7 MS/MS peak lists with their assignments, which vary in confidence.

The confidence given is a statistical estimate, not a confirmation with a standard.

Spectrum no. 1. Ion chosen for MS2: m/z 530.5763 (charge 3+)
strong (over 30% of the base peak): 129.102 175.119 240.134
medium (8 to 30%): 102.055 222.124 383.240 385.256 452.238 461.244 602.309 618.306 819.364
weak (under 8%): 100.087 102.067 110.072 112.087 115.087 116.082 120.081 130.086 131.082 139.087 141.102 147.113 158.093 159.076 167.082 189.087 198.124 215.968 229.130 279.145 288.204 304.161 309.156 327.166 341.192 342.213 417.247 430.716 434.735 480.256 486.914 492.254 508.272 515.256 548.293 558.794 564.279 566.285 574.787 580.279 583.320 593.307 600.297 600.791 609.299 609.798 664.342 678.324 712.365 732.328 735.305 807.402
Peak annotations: -
Top hit: not identified

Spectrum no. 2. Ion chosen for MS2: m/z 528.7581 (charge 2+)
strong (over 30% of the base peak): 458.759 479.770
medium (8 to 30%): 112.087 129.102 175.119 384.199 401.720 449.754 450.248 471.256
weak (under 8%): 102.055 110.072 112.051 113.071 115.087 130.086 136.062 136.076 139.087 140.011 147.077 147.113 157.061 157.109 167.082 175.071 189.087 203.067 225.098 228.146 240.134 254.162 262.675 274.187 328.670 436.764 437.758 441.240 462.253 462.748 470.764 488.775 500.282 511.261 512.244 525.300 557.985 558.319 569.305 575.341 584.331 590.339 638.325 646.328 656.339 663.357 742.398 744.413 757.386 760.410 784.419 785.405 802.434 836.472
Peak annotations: -
Top hit: no peptide assigned

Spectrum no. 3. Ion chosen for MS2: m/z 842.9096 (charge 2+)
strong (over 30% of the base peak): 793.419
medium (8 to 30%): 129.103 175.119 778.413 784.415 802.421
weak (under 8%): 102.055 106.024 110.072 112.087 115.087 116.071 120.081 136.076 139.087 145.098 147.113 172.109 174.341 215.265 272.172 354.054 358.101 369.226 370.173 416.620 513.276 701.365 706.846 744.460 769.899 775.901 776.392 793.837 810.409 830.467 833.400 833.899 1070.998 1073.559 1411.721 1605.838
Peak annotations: -
Top hit: no confident match

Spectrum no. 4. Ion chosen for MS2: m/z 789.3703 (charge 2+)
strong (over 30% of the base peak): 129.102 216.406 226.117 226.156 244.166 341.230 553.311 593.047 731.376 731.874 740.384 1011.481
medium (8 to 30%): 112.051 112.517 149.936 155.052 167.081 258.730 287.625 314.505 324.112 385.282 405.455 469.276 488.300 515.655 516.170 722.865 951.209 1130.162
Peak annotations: -
Top hit: no peptide assigned

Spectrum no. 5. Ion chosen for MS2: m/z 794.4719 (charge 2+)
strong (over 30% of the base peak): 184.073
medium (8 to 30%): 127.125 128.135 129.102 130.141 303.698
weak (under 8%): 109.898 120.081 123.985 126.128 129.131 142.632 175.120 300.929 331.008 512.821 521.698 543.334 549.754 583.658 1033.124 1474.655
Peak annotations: -
Top hit: not identified

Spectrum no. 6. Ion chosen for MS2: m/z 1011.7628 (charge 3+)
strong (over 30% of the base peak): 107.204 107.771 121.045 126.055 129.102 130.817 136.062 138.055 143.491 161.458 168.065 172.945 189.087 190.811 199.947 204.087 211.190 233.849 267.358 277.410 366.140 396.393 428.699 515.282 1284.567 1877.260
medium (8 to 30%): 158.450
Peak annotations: -
Top hit: no peptide assigned

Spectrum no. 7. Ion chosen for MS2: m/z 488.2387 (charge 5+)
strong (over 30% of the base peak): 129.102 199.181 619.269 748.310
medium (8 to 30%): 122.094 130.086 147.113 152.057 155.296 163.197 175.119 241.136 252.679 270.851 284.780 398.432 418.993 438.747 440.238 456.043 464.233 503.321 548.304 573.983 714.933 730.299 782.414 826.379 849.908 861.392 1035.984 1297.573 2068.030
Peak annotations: -
Top hit: not identified

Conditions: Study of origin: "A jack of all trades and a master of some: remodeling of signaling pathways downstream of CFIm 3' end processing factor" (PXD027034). The sample was taken from Homo sapiens. Urea lysis, reduction and alkylation, Lys-C/trypsin digestion, C18 desalting, TMT 6-plex labelling, IMAC phosphopeptide enrichment; nano-LC C18 90 min gradient, Q Exactive HF, top-10 data-dependent acquisition. The experiment used Q Exactive HF as its mass spectrometer.